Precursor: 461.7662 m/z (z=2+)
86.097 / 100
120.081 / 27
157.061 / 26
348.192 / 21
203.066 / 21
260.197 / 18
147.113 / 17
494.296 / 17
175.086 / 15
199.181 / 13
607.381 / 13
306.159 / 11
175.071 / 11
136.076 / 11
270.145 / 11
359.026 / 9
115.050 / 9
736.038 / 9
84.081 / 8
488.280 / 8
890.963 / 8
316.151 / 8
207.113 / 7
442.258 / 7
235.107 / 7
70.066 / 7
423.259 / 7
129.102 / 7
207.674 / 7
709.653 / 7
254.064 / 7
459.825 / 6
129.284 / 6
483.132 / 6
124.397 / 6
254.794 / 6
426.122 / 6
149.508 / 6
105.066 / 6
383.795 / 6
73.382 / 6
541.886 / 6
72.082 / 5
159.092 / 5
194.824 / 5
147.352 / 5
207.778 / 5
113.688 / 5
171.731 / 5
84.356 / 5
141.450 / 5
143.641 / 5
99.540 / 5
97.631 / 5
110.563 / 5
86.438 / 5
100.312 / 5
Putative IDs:
- SDLIAYIK - 0.99
Modified residues: none; Calculated mass: 921.5171 Da; Explained intensity: 44%; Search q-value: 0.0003; Neutral mass: 921.518 Da
Fragment annotation:
Imm-L/I 86.097
internal IAY 348.192
b2 203.066
y2 260.197
y1 147.113
y4 494.296
y5 607.381
a2 175.071
Imm-Y 136.076
Imm-K-NH3 84.081
b3 316.151
y3 423.259
y1-H2O 129.102

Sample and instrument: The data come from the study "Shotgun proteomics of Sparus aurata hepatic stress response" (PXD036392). Organism(s): Sparus aurata. Sample conditions: material: liver; trial: net handling; time: 45 days. Peptides were produced with trypsin as the protease. The data come from Q Exactive.